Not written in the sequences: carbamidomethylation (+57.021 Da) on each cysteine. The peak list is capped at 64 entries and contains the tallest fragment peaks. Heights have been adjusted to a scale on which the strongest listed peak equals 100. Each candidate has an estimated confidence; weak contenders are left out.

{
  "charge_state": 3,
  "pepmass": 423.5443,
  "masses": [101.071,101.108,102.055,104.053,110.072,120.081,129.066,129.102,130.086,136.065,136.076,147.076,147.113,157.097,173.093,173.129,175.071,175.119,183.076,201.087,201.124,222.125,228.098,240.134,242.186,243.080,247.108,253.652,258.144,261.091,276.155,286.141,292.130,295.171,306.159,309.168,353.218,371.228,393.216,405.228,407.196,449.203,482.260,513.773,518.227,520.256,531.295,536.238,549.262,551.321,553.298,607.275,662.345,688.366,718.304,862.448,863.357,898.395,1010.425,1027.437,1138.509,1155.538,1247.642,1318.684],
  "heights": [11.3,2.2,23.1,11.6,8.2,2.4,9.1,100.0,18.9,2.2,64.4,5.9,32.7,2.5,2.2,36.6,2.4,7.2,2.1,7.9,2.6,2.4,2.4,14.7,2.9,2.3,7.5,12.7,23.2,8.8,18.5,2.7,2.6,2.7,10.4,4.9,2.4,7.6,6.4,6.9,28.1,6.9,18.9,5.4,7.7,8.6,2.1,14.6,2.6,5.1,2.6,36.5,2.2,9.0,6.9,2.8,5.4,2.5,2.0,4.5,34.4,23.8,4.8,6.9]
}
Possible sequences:
1. IKEYQAEMEK (firm)
Mods: none | Monoisotopic mass: 1267.6118 Da | Bond coverage: 8 of 9 | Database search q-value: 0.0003 | Source protein: ATP synthase subunit d, mitochondrial (NEMVEDRAFT_v1g191692, A7SNG9) | Location: 112-121 | Measured neutral mass: 1267.611 Da | Order not shown by the fragments: Y4-Q5
Annotation:
- 147.113: y1
- 276.155: y2
- 407.196: y3
- 536.238: y4
- 607.275: y5
- 898.395: y7
- 1027.437: y8
- 1155.538: y9
- 242.186: b2
- 371.228: b3
- 662.345: b5
- 129.102: y1-H2O
- 130.086: y1-NH3
- 258.144: y2-H2O
- 518.227: y4-H2O
- 718.304: y6-NH3
- 1138.509: y9-NH3
- 353.218: b3-H2O
- 173.093: internal AE-CO
- 183.076: internal AE-H2O
- 201.087: internal AE
- 243.080: internal EM-H2O
- 261.091: internal EM
- 292.130: internal YQ
- 549.262: internal KEYQ
- 101.071: Q immonium
- 101.108: K immonium
- 102.055: E immonium
- 104.053: M immonium
- 136.076: Y immonium

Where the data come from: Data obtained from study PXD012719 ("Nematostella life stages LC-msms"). The sample was prepared from Nematostella vectensis. Proteins were subjected to digestion with trypsin. MS/MS acquired on Q Exactive. Where isotope peaks gave a fragment's charge, it was converted to its singly charged m/z.